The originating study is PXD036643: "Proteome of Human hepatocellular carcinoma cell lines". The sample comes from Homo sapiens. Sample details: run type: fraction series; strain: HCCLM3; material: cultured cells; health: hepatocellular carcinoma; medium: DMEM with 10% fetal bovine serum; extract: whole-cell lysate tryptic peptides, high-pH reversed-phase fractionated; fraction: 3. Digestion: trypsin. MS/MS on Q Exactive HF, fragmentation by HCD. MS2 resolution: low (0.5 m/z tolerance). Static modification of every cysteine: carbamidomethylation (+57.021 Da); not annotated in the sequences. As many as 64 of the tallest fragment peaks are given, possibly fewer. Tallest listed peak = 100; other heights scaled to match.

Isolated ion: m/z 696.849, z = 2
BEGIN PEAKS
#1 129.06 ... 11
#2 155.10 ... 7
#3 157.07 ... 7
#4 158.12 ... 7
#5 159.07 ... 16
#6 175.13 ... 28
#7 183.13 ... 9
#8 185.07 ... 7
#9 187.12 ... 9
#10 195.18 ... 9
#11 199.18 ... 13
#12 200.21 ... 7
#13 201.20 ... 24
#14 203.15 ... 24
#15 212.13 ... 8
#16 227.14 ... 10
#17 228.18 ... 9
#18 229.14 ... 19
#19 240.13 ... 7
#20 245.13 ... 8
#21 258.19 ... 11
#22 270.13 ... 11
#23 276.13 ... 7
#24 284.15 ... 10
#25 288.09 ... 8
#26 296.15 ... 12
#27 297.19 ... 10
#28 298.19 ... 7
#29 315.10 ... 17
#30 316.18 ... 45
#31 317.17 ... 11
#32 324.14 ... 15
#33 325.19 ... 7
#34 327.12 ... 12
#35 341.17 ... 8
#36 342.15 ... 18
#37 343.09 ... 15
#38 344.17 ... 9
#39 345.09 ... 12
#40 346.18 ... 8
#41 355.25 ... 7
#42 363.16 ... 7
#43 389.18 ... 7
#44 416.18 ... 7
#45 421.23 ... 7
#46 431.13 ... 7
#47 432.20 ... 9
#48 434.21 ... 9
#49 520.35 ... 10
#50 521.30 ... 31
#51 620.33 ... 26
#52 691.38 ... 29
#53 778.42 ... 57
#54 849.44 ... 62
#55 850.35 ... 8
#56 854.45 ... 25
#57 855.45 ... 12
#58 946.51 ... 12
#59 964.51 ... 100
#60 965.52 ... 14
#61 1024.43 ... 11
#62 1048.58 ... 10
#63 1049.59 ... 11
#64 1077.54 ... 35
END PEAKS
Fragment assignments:
363.16 → y3 +TSR
434.21 → y4 +A
521.30 → y5 +S
620.33 → y6 +V
691.38 → y7 +A
778.42 → y8 +S
849.44 → y9 +A
964.51 → y10 +D
1077.54 → y11 +L
203.15 → b2 +SD
316.18 → b3 +L
157.07 → y1-18
158.12 → y1-17
245.13 → y2-17
946.51 → y10-18
185.07 → b2-18
854.45 → b9-18
288.09 → a3
175.13 → y1 or a2
850.35 → y9 iso1
855.45 → b9-18 iso1
965.52 → y10 iso1
Call: SDLLDASAVSATSR
Probability: 99%
Theoretical neutral mass: 1391.6892 Da; Matched intensity: 56%; Backbone bonds with an ion: 10 of 13; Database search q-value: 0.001; Cleavage: one end was not made by the enzyme